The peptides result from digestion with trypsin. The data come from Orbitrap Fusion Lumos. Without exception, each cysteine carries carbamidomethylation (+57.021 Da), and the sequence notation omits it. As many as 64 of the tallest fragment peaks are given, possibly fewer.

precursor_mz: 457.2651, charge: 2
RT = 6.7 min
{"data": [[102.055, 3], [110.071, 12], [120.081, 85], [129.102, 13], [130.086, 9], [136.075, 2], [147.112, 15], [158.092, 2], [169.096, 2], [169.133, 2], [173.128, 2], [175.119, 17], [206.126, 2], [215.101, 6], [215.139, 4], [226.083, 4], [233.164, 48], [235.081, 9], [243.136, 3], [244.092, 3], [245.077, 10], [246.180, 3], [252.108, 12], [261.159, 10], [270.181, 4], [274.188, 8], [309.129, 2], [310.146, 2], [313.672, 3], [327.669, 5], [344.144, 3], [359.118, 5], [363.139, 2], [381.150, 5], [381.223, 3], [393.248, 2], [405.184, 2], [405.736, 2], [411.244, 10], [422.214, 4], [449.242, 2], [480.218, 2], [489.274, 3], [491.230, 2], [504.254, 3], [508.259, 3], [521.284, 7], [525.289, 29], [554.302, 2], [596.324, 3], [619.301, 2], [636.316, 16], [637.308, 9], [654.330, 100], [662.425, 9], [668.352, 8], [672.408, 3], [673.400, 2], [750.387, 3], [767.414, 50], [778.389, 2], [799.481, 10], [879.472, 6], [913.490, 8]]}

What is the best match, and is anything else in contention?
NHGLVFVK - secure

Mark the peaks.
147.112 [y1 +K], 246.180 [y2 +V], 393.248 [y3 +F], 662.425 [y6 +GLV], 799.481 [y7 +H], 252.108 [b2 +NH], 309.129 [b3 +G], 422.214 [b4 +L], 521.284 [b5 +V], 668.352 [b6 +F], 767.414 [b7 +V], 129.102 [y1-H2O], 130.086 [y1-NH3], 235.081 [b2-NH3], 405.184 [b4-NH3], 504.254 [b5-NH3], 750.387 [b7-NH3], 270.181 [GLV internal], 110.071 [imm H], 120.081 [imm F]